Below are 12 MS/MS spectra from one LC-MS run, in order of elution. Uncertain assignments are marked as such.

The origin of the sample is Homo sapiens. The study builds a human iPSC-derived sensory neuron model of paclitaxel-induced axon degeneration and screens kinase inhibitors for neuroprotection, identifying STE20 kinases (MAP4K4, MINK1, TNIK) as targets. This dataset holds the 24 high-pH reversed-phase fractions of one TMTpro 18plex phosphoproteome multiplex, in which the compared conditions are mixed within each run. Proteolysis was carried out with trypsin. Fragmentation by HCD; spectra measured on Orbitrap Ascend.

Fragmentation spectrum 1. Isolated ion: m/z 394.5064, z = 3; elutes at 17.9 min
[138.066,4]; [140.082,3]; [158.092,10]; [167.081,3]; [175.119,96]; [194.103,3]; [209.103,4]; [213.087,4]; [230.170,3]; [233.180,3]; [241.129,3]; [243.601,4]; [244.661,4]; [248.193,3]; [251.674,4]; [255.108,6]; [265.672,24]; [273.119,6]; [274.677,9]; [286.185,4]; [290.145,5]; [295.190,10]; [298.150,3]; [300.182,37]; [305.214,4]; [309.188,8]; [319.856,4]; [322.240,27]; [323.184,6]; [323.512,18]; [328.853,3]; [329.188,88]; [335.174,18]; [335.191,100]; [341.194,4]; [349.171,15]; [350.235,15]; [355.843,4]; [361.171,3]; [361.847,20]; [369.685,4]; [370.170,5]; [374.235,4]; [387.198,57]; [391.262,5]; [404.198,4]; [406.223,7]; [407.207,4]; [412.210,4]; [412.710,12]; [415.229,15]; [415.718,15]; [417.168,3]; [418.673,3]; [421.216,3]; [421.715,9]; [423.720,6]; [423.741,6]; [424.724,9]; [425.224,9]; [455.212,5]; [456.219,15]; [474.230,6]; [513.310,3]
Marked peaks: none made
Match: no peptide assigned

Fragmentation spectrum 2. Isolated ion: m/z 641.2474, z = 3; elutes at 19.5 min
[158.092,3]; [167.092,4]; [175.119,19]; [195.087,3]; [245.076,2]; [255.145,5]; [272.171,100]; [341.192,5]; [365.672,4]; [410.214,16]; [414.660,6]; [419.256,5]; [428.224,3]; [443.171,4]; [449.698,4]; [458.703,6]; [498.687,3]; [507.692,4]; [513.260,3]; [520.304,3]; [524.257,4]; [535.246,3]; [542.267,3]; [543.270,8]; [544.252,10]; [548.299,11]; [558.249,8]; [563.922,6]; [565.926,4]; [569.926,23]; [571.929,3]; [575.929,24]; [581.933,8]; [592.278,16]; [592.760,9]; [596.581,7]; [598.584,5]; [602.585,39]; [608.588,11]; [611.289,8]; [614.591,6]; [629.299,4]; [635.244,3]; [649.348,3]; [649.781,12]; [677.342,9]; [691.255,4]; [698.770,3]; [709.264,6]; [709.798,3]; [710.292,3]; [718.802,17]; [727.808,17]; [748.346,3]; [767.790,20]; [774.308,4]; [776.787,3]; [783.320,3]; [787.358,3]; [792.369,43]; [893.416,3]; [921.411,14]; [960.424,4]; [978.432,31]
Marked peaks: 175.119 = y1+ +R, 272.171 = y2+ +P, 419.256 = b1+ +[TMTpro]-N, 548.299 = b2+ +E, 677.342 = b3+ +E, 792.369 = b4+ +D, 921.411 = b5+ +E, 978.432 = b6+ +G, 558.249 = b7++ +H, 698.770 = b9++ +S[Phospho]N, 158.092 = y1-NH3+, 255.145 = y2-NH3+, 341.192 = y3-H3PO4+, 428.224 = y4-H3PO4+, 542.267 = y5-H3PO4+, 709.264 = y6-H3PO4+, 960.424 = b6-H2O+, 592.760 = b8-H3PO4++, 649.781 = b9-H3PO4++, 520.304 = a2+, 649.348 = a3+, 893.416 = a5+, 608.588 = precursor-H3PO4+++, 635.244 = precursor-H2O+++, 167.092 = internal-GH-CO, 195.087 = internal-GH, 245.076 = internal-ED
Match: [TMTpro]-NEEDEGHS[Phospho]NSS[Phospho]PR
Estimated confidence: 98%

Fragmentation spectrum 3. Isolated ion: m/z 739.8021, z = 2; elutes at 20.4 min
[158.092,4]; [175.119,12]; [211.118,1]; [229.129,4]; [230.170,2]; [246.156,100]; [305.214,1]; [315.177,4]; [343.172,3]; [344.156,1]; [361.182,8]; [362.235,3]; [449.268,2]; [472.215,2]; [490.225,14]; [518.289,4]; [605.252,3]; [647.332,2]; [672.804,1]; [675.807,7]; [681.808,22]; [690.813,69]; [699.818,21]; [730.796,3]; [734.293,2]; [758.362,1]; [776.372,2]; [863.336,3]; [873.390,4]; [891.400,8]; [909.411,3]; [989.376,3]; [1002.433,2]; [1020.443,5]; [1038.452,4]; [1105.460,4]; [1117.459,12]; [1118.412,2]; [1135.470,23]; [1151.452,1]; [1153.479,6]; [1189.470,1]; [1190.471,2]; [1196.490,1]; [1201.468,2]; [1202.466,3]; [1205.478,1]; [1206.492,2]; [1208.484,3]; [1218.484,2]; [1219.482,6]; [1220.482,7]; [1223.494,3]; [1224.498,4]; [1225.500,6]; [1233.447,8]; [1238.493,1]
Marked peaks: 175.119 = y1+ +R, 246.156 = y2+ +A, 361.182 = y3+ +D, 490.225 = y4+ +E, 605.252 = y5+ +D, 734.293 = y6+ +E, 863.336 = y7+ +E, 362.235 = b1+ +[TMTpro]-G, 449.268 = b2+ +S, 989.376 = b6+, 1118.412 = b7+ +E, 1233.447 = b8+ +D, 158.092 = y1-NH3+, 229.129 = y2-NH3+, 343.172 = y3-H2O+, 344.156 = y3-NH3+, 472.215 = y4-H2O+, 518.289 = b3-H3PO4+, 647.332 = b4-H3PO4+, 776.372 = b5-H3PO4+, 891.400 = b6-H3PO4+, 1020.443 = b7-H3PO4+, 1135.470 = b8-H3PO4+, 690.813 = precursor-H3PO4++, 730.796 = precursor-H2O++, 305.214 = whole tag
Match: [TMTpro]-GSS[Phospho]EEDEDAR
Estimated confidence: 98%

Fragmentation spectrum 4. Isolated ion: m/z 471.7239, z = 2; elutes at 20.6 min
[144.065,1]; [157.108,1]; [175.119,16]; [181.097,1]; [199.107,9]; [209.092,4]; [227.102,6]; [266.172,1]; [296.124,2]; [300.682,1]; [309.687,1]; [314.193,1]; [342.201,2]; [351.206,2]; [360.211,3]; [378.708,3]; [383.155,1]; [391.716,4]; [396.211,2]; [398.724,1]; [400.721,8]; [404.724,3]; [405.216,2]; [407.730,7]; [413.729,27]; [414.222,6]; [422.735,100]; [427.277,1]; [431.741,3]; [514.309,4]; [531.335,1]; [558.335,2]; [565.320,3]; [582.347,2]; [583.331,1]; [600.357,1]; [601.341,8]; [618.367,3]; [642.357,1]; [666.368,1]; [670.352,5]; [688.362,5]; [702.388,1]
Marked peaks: 175.119 = y1+ +R, 531.335 = y4+ +SIR, 266.172 = y4++, 618.367 = y5+ +S, 309.687 = y5++, 360.211 = y6++ +T, 157.108 = y1-H2O+, 314.193 = y2-NH3+, 427.277 = y3-NH3+, 514.309 = y4-NH3+, 600.357 = y5-H2O+, 601.341 = y5-NH3+, 300.682 = y5-H2O++, 702.388 = y6-NH3+, 351.206 = y6-H2O++, 227.102 = b2-H3PO4+, 670.352 = b6-H3PO4+, 422.735 = precursor-H3PO4++
Match: [Acetyl]-T[Phospho]TSSIRR
Estimated confidence: 60%
Not ruled out: [Acetyl]-TT[Phospho]SSIRR - 35%
The peaks do not settle the modification site.

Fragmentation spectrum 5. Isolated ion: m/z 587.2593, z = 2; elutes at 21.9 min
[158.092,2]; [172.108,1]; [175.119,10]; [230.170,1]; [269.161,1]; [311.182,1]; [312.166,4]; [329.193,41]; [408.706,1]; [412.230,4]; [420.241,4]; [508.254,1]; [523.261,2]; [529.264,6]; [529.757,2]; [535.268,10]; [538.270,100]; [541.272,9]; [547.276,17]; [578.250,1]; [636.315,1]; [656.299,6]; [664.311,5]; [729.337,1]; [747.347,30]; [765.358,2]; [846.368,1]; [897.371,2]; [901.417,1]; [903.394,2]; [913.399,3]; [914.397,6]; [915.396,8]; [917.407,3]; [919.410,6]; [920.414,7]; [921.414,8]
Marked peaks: none made
Match: unknown

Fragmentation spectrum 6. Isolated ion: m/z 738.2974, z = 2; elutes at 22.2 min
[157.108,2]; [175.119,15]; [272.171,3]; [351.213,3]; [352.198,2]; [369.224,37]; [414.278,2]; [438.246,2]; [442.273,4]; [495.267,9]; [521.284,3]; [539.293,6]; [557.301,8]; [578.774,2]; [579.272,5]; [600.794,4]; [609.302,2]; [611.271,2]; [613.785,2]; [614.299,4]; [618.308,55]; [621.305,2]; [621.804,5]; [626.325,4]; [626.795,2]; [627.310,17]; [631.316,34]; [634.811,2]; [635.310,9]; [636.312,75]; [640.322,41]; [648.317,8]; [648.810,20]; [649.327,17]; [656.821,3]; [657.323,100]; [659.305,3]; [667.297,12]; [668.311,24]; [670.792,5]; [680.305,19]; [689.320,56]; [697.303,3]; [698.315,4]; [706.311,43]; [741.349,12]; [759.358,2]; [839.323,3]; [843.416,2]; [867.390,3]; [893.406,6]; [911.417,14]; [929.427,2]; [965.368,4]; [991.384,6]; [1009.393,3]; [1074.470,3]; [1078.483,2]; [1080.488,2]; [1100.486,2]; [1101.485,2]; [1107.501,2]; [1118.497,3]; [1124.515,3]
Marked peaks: 175.119 = y1+ +R, 272.171 = y2+ +P, 369.224 = y3+ +P, 442.273 = b1+ +[TMTpro]-H, 557.301 = b2+ +D, 839.323 = b4+ +S[Phospho]D, 157.108 = y1-H2O+, 351.213 = y3-H2O+, 352.198 = y3-NH3+, 438.246 = y4-H3PO4+, 539.293 = b2-H2O+, 626.325 = b3-H3PO4+, 741.349 = b4-H3PO4+, 1009.393 = b6-H3PO4+, 414.278 = a1+
Match: [TMTpro]-HDS[Phospho]DTS[Phospho]PPR
Estimated confidence: 95%

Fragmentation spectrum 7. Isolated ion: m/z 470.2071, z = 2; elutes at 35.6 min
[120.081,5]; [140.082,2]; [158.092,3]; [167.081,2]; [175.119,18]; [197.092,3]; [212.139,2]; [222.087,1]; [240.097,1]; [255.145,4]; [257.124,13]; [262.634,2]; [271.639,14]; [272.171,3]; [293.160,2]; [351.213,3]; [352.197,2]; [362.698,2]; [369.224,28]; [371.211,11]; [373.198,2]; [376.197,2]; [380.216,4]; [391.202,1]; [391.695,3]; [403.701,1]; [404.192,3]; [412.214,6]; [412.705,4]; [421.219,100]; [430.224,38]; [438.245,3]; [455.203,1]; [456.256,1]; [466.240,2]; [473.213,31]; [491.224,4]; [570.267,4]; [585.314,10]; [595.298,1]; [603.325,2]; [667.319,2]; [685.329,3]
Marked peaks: none made
Match: unassigned

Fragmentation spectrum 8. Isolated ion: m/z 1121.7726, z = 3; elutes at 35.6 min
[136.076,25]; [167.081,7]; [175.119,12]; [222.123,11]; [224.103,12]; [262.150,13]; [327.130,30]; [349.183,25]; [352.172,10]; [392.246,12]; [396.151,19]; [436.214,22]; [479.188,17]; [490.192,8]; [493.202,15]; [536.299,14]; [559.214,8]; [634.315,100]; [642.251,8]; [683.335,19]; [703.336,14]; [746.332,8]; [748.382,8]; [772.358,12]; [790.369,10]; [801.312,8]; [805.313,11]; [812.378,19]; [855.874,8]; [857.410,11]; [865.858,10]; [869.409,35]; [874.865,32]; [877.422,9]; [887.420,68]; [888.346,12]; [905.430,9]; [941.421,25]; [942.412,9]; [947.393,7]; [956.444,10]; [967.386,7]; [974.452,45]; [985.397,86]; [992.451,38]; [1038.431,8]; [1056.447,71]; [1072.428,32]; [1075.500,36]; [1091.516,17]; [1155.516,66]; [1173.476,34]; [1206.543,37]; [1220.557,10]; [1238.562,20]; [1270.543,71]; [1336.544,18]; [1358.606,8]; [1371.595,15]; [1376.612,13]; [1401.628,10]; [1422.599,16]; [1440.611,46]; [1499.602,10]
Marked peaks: 175.119 = y1+ +R, 262.150 = y2+ +S, 349.183 = y3+ +S, 436.214 = y4+ +S, 634.315 = y6+ +PT, 801.312 = y7+ +S[Phospho], 888.346 = y8+ +S, 985.397 = y9+ +P, 493.202 = y9++, 1072.428 = y10+ +S, 1173.476 = y11+ +T, 1336.544 = y12+ +Y, 1499.602 = y13+ +Y, 392.246 = b1+ +[TMTpro]-S, 536.299 = b3+ +GS, 683.335 = b4+ +M[Oxidation], 812.378 = b5+ +E, 941.421 = b6+ +E, 1056.447 = b7+ +D, 1155.516 = b8+ +V, 1270.543 = b9+ +D, 1371.595 = b10+ +T, 703.336 = y7-H3PO4+, 352.172 = y7-H3PO4++, 790.369 = y8-H3PO4+, 887.420 = y9-H3PO4+, 967.386 = y9-H2O+, 974.452 = y10-H3PO4+, 1075.500 = y11-H3PO4+, 1238.562 = y12-H3PO4+, 1401.628 = y13-H3PO4+, 748.382 = b5-CH4SO+, 877.422 = b6-CH4SO+, 992.451 = b7-CH4SO+, 1038.431 = b7-H2O+, 1091.516 = b8-CH4SO+, 1206.543 = b9-CH4SO+, 1440.611 = b11-H3PO4+, 327.130 = internal-PGGD, 490.192 = internal-PGGDY, 136.076 = immonium Y
Match: [TMTpro]-SGSM[Oxidation]EEDVDTS[Phospho]PGGDYYTSPSS[Phospho]PTSSSR
Estimated confidence: 98%

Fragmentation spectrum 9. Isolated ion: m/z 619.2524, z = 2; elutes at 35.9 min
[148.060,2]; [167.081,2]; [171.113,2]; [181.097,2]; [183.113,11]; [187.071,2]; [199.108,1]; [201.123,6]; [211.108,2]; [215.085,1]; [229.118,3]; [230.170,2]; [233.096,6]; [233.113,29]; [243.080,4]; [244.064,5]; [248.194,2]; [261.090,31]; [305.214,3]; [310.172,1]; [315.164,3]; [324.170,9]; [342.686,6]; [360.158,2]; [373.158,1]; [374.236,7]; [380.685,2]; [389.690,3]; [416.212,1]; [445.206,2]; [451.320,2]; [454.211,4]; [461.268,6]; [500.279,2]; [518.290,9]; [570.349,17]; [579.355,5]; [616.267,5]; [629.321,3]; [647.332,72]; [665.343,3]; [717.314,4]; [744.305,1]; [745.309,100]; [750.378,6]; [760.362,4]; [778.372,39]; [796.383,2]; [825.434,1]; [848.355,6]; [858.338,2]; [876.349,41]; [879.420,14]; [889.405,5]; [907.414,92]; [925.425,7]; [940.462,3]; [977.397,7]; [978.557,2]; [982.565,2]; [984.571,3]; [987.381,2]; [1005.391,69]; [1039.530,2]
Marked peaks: 233.113 = y2+ +VD, 616.267 = b3+ +[TMTpro]-S[Phospho]SG, 745.309 = b4+ +E, 876.349 = b5+ +M, 1005.391 = b6+ +E, 461.268 = b2-H3PO4+, 518.290 = b3-H3PO4+, 647.332 = b4-H3PO4+, 778.372 = b5-H3PO4+, 858.338 = b5-H2O+, 907.414 = b6-H3PO4+, 987.381 = b6-H2O+, 717.314 = a4+, 848.355 = a5+, 977.397 = a6+, 187.071 = internal-GE, 201.123 = internal-EV-CO, 211.108 = internal-EV-H2O, 229.118 = internal-EV, 233.096 = internal-EM-CO, 243.080 = internal-EM-H2O, 261.090 = internal-EM, 360.158 = internal-MEV, 305.214 = whole tag
Match: [TMTpro]-S[Phospho]SGEMEVD
Estimated confidence: 70%
Not ruled out: [TMTpro]-SS[Phospho]GEMEVD - 25%
The peaks do not settle the modification site.

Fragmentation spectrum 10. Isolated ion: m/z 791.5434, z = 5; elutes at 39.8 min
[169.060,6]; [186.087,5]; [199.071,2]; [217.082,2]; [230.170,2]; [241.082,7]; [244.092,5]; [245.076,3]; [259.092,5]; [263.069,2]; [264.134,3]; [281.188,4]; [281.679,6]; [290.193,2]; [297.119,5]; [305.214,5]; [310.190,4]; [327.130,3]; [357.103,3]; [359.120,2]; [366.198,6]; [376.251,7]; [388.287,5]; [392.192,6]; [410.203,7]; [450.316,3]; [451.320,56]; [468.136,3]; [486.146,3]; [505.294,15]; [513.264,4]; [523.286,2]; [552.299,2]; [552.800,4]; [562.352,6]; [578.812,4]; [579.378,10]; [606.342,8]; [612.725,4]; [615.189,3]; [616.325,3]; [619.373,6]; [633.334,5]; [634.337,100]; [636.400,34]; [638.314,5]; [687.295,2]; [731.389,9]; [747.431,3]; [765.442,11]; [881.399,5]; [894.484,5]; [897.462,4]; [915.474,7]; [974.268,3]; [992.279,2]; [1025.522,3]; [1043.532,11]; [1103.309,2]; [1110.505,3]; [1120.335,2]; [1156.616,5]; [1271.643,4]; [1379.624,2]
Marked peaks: 451.320 = y1+ +K[TMTpro], 579.378 = y2+ +Q, 290.193 = y2++, 636.400 = y3+ +G, 765.442 = y4+ +E, 894.484 = y5+ +E, 376.251 = b1+ +[TMTpro]-A, 505.294 = b2+ +E, 634.337 = b3+ +E, 731.389 = b4+ +P, 915.474 = b6+ +PS, 1043.532 = b7+ +Q, 1156.616 = b8+ +L, 1271.643 = b9+ +D, 562.352 = y2-NH3+, 281.679 = y2-NH3++, 619.373 = y3-NH3+, 310.190 = y3-NH3++, 747.431 = y4-H2O+, 1379.624 = y10-H3PO4+, 616.325 = b3-H2O+, 897.462 = b6-H2O+, 1025.522 = b7-H2O+, 606.342 = a3+, 186.087 = internal-GQ, 199.071 = internal-DT-H2O, 217.082 = internal-DT, 241.082 = internal-EE-H2O, 244.092 = internal-DQ, 245.076 = internal-DE, 259.092 = internal-EE, 263.069 = internal-DM[Oxidation], 359.120 = internal-DQD, 410.203 = internal-PPSQ, 523.286 = internal-PPSQL, 638.314 = internal-PPSQLD, 305.214 = whole tag
Match: [TMTpro]-AEEPPSQLDQDTQVQDM[Oxidation]DEGS[Phospho]DDEEEGQK[TMTpro]
Estimated confidence: 80%
Not ruled out: [TMTpro]-AEEPPSQLDQDT[Phospho]QVQDM[Oxidation]DEGSDDEEEGQK[TMTpro] - 15%
The peaks do not settle the modification site.

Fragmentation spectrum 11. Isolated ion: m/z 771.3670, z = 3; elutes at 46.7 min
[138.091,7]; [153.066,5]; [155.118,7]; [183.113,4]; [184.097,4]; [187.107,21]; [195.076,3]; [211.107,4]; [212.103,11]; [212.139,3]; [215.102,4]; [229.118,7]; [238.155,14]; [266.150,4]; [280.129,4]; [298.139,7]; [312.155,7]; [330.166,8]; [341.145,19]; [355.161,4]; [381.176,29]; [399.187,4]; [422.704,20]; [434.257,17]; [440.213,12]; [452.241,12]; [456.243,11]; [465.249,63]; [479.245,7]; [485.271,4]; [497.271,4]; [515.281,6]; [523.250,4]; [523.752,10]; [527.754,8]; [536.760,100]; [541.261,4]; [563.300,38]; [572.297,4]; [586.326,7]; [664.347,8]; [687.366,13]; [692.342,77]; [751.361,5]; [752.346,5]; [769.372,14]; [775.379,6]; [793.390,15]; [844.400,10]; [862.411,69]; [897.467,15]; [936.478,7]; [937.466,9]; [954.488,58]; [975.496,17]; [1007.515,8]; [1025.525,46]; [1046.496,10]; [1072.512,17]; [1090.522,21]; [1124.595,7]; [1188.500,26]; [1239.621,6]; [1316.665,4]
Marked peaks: none made
Match: unknown

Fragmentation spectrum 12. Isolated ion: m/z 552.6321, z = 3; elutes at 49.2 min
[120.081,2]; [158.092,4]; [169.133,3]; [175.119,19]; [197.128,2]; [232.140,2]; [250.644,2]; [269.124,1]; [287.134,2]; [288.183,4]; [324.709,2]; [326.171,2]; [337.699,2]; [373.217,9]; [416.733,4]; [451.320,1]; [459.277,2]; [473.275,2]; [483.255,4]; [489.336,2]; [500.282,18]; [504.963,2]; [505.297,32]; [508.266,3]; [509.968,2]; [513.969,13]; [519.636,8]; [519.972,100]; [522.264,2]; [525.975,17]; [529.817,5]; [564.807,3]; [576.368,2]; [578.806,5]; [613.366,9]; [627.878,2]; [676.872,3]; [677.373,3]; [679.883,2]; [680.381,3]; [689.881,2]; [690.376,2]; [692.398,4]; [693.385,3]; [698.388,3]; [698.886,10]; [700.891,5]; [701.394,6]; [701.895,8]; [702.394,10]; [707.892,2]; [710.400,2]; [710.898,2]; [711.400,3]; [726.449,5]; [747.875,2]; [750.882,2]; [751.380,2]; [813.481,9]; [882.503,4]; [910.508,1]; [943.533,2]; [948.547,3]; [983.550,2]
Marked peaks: 175.119 = y1+ +R, 500.282 = y4+ +PVE, 250.644 = y4++, 613.366 = y5+ +I, 726.449 = y6+ +I, 813.481 = y7+ +S, 288.183 = b2++ +[TMTpro]-NR, 522.264 = b6++, 578.806 = b7++ +I, 676.872 = b9++ +PV, 158.092 = y1-NH3+, 287.134 = y2-NH3+, 483.255 = y4-NH3+, 882.503 = y8-H3PO4+, 983.550 = y9-H3PO4+, 373.217 = b4-H3PO4++, 416.733 = b5-H3PO4++, 473.275 = b6-H3PO4++, 529.817 = b7-H3PO4++, 627.878 = b9-H3PO4++, 692.398 = b10-H3PO4++, 519.972 = precursor-H3PO4+++, 169.133 = internal-PV-CO, 197.128 = internal-PV, 326.171 = internal-PVE, 677.373 = b9++ iso1
Match: [TMTpro]-NRTS[Phospho]SIIPVER
Estimated confidence: 80%
Not ruled out: [TMTpro]-NRT[Phospho]SSIIPVER - 15%
The peaks do not settle the modification site.